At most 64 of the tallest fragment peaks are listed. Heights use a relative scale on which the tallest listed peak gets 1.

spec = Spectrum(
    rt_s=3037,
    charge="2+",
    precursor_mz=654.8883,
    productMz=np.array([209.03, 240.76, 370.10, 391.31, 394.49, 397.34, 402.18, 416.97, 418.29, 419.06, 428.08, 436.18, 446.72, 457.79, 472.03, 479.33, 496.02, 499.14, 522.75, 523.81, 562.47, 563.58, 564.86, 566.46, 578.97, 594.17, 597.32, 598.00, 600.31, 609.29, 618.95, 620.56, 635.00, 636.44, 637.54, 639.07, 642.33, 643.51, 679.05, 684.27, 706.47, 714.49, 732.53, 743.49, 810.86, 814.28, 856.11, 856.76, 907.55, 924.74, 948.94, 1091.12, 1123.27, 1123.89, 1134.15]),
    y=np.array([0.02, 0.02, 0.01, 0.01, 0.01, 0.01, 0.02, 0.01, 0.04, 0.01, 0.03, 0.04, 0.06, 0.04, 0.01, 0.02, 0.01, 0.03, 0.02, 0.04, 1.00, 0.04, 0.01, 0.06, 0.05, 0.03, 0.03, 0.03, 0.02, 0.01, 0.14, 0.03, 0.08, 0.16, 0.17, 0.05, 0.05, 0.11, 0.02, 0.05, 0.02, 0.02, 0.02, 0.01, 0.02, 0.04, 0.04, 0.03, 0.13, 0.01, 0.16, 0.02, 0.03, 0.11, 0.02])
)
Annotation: 1123.89 (y10), 562.47 (y10 2+), 598.00 (y11 2+ +A), 566.46 (b6), 907.55 (b9 +DLL), 436.18 (b5-NH3)
Candidate: NAPGILDLLQVR
Reliability: 0.90
Mass error: +4.5 ppm; Matched intensity: 41%; Backbone bonds with an ion: 4 of 11; Protein match: Beta-phosphoglucomutase (C8U37_10466, A0A2T5INP5); Taxon: Trichococcus patagoniensis

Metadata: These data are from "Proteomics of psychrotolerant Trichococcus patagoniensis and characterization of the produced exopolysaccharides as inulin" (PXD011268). Sampled organism(s): Trichococcus patagoniensis. The sample: strain: DSM 18806T; material: cells; treatment: growth at 30 °C; extract: French press lysate, in-gel tryptic digest; fraction: gel slice c. Digestion: trypsin. Fragment spectra were generated by CID and measured on LTQ Orbitrap. Fragment tolerance: 0.5 m/z.